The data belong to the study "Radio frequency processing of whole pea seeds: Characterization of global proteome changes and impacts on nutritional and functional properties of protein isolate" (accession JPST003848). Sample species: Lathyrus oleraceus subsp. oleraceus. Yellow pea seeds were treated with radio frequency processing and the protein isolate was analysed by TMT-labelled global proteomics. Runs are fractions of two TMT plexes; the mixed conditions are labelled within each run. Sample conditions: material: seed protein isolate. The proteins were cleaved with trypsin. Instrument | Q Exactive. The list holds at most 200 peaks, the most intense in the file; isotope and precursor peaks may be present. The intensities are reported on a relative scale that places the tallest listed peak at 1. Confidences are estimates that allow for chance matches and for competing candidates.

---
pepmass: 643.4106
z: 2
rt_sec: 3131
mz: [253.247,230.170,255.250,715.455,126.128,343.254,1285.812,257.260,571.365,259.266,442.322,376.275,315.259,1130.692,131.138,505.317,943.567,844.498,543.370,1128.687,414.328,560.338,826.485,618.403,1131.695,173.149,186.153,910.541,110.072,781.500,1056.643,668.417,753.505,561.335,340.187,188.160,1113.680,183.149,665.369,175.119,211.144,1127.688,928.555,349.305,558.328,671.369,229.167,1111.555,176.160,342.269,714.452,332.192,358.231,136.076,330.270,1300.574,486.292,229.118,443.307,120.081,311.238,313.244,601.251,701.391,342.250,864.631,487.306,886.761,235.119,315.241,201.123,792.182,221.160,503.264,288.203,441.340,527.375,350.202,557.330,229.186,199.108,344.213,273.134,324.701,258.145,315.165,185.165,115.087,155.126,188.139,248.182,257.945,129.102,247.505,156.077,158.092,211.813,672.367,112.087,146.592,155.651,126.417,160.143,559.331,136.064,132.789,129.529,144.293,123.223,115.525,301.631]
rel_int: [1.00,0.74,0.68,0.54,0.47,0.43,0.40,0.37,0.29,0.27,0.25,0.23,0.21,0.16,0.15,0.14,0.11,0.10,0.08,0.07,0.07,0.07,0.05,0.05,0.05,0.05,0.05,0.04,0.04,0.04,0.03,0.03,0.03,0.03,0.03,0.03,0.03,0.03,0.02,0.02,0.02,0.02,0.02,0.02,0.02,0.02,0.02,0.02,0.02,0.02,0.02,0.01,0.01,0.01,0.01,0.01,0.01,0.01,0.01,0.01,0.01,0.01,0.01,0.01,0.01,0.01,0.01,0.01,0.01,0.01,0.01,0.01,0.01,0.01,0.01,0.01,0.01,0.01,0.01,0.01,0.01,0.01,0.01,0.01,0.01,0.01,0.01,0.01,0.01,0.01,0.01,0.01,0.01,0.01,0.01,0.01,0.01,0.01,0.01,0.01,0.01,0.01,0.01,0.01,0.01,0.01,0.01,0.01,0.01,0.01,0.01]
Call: [TMT6plex]-LVEPLEK[TMT6plex]
Assignment confidence: almost certain
Molecular formula: C54[13C]8H106N10[15N]2O16; Monoisotopic mass: 1284.8059 Da; Matched intensity: 56%; Cleavages seen: 6 of 6; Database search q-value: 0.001; Precursor neutral mass: 1284.807 Da
Ions assigned:
| m/z | ion |
|---|---|
| 126.128 | reporter |
| 131.138 | reporter |
| 230.170 | intact tag |
| 315.259 | a1 |
| 340.187 | internal EPL |
| 343.254 | b1 |
| 358.231 | y4^2 |
| 376.275 | y1 |
| 414.328 | a2 |
| 442.322 | b2 |
| 487.306 | y2-18 |
| 505.317 | y2 |
| 543.370 | a3 |
| 571.365 | b3 |
| 618.403 | y3 |
| 668.417 | b4 |
| 715.455 | y4 |
| 753.505 | a5 |
| 781.500 | b5 |
| 826.485 | y5-18 |
| 844.498 | y5 |
| 910.541 | b6 |
| 943.567 | y6 |
| 1285.812 | parent |